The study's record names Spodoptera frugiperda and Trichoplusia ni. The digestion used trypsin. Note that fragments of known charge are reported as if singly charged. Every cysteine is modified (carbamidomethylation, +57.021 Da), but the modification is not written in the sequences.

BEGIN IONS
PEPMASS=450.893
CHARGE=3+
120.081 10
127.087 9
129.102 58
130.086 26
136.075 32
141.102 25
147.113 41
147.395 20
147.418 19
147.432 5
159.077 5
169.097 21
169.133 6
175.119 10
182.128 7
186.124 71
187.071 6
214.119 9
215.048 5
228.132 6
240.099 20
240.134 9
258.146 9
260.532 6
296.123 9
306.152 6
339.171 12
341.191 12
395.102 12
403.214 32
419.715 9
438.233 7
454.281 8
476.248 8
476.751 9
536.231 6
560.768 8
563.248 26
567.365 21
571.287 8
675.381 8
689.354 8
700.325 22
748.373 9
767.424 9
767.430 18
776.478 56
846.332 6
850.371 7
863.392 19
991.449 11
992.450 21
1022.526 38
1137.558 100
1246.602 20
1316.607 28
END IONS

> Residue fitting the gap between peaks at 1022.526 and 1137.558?
The two peaks differ by 115.032; this matches aspartate (D), residue mass 115.027.

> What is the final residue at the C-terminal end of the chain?
Lysine, symbol K.

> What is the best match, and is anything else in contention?
NVDALRDEYQK, probability 99%

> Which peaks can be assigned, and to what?
y1 147.113
y3 438.233
y6++ 419.715
y7++ 476.248
y8 1022.526
y9 1137.558
b2 214.119
y1-H2O 129.102
y1-NH3 130.086
y2-NH3 258.146
y9-NH3++ 560.768
a2 186.124
imm(Y) 136.075
y7++ M+1 476.751

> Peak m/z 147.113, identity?
The m/z 147.113 peak is y1, meaning the last residue (K), charge 1+.

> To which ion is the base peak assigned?
Identity of m/z 1137.558: y9 - the last 9 residues (DALRDEYQK), charge 1+.

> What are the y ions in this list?
y1, y3, y6, y7, y8 and y9.

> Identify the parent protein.
Nucleosome-remodeling factor subunit NURF301 isoform X1 (LOC118267336, A0A9R0D1U6, Spodoptera frugiperda), residues 983 to 993; number of other genes with the same peptide: 2.